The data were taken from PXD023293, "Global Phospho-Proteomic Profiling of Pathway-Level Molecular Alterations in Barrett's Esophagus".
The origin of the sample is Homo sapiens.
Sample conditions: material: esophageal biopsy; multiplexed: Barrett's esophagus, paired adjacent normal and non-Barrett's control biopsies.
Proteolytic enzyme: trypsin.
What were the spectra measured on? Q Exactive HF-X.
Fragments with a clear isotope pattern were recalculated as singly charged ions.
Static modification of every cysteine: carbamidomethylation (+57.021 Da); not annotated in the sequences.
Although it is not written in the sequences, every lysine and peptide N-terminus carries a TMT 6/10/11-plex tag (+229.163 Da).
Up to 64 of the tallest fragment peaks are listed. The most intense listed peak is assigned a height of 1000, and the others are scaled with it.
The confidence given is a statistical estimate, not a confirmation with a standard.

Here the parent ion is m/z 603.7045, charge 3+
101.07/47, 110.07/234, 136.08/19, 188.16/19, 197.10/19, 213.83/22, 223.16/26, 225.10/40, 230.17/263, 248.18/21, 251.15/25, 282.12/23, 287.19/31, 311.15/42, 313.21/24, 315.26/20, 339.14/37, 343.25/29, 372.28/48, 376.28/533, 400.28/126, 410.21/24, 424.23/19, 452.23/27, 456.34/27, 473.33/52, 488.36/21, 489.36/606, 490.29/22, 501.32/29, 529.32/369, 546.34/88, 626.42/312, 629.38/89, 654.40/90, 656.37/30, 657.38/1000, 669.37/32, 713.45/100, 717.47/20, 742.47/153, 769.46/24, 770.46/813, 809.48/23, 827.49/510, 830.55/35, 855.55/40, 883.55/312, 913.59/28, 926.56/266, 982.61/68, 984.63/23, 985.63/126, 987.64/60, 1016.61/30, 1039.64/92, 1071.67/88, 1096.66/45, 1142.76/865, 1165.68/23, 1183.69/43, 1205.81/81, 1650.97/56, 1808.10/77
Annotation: 376.28 y_1, 489.36 y_2, 626.42 y_3, 713.45 y_4, 827.49 y_6, 926.56 y_7, 287.19 b_1, 400.28 b_2, 529.32 b_3, 657.38 b_4, 770.46 b_5, 883.55 b_6, 982.61 b_7, 1039.64 b_8, 1096.66 b_9, 1183.69 b_10, 809.48 y_6-H2O, 1165.68 b_10-H2O, 372.28 a_2, 501.32 a_3, 629.38 a_4, 742.47 a_5, 855.55 a_6, 197.10 int SH-CO, 223.16 int HL-CO, 225.10 int SH, 251.15 int HL, 282.12 int GSH, 339.14 int GGSH, 101.07 immonium Q, 110.07 immonium H, 230.17 intact tag
Best hit: GLEQLLVGGSHLK (99%)
PTMs: only the fixed ones; Formula: C76[13C]8H143N19[15N]2O22; Theoretical neutral mass: 1808.0926 Da; Precursor error: -0.5 ppm; Bond coverage: 12 of 12; Protein match: Collagen alpha-1(VI) chain (COL6A1, P12109); Species: Homo sapiens; Observed mass: 1808.092 Da; Residues the ladder does not order: none